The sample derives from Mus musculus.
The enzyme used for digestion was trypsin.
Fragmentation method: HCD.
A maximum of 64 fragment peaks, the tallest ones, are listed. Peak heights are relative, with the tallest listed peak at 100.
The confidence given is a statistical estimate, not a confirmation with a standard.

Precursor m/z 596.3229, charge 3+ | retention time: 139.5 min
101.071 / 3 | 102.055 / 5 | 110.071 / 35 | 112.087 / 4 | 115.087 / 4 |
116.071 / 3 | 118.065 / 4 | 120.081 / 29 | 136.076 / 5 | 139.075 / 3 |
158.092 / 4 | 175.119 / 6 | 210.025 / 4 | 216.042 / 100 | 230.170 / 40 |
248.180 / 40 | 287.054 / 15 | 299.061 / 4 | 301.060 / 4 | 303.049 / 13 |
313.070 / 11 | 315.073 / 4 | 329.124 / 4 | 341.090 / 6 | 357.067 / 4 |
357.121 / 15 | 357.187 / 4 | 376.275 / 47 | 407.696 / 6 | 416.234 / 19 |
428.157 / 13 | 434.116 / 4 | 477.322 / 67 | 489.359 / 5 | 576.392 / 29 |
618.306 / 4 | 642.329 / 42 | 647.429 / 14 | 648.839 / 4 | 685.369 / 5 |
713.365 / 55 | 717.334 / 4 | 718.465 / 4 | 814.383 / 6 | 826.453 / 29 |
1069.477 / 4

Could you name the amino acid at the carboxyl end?
That is lysine (K).

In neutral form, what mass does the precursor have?
M = (m/z − 1.00728) × 3 = 1785.947 Da.

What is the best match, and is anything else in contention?
1. (+229.16)-GEPEALY(+79.97)AAVTK(+229.16), 99%

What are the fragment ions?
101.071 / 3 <unassigned> | 102.055 / 5 <immonium E> | 110.071 / 35 <unassigned> | 112.087 / 4 <unassigned> | 115.087 / 4 <unassigned> |
116.071 / 3 <unassigned> | 118.065 / 4 <unassigned> | 120.081 / 29 <unassigned> | 136.076 / 5 <immonium Y> | 139.075 / 3 <unassigned> |
158.092 / 4 <unassigned> | 175.119 / 6 <unassigned> | 210.025 / 4 <unassigned> | 216.042 / 100 <immonium Y(ph)> | 230.170 / 40 <tag ion> |
248.180 / 40 <unassigned> | 287.054 / 15 <unassigned> | 299.061 / 4 <unassigned> | 301.060 / 4 <unassigned> | 303.049 / 13 <unassigned> |
313.070 / 11 <unassigned> | 315.073 / 4 <internal Y(+79.97)A> | 329.124 / 4 <internal LY(+79.97)-CO> | 341.090 / 6 <unassigned> | 357.067 / 4 <unassigned> |
357.121 / 15 <internal LY(+79.97)> | 357.187 / 4 <unassigned> | 376.275 / 47 <y(1)> | 407.696 / 6 <unassigned> | 416.234 / 19 <b(2)> |
428.157 / 13 <internal ALY(+79.97)> | 434.116 / 4 <unassigned> | 477.322 / 67 <y(2)> | 489.359 / 5 <unassigned> | 576.392 / 29 <y(3)> |
618.306 / 4 <unassigned> | 642.329 / 42 <b(4)> | 647.429 / 14 <y(4)> | 648.839 / 4 <unassigned> | 685.369 / 5 <a(5)> |
713.365 / 55 <b(5)> | 717.334 / 4 <unassigned> | 718.465 / 4 <y(5)> | 814.383 / 6 <unassigned> | 826.453 / 29 <b(6)> |
1069.477 / 4 <b(7)>

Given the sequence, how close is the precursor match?
m/z (calc) = 596.3179; error = +8.3 ppm.

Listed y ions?
y1, y2, y3, y4 and y5.

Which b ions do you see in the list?
b2, b4, b5, b6 and b7.

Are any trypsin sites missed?
No.